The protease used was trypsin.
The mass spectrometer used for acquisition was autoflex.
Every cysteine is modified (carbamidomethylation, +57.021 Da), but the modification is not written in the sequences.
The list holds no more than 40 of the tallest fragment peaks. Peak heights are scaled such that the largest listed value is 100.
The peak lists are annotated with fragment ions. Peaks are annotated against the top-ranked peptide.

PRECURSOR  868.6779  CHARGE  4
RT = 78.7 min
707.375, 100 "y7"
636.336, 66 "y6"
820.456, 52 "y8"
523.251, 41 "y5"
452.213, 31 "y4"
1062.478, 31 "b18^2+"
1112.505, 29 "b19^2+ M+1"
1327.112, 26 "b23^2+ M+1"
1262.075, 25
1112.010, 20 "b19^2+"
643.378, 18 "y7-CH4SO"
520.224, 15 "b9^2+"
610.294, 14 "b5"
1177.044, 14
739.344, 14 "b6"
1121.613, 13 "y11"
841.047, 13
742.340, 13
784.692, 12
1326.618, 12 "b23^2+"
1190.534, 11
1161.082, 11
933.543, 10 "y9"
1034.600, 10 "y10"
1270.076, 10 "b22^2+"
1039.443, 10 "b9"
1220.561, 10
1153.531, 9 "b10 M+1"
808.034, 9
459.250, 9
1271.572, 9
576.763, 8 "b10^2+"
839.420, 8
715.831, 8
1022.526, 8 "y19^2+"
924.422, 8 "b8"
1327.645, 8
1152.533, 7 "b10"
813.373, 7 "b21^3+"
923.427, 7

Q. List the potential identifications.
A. PHDIFEANDLFENTNHTQVQSTLLALASM(ox)AK (prob. 0.99)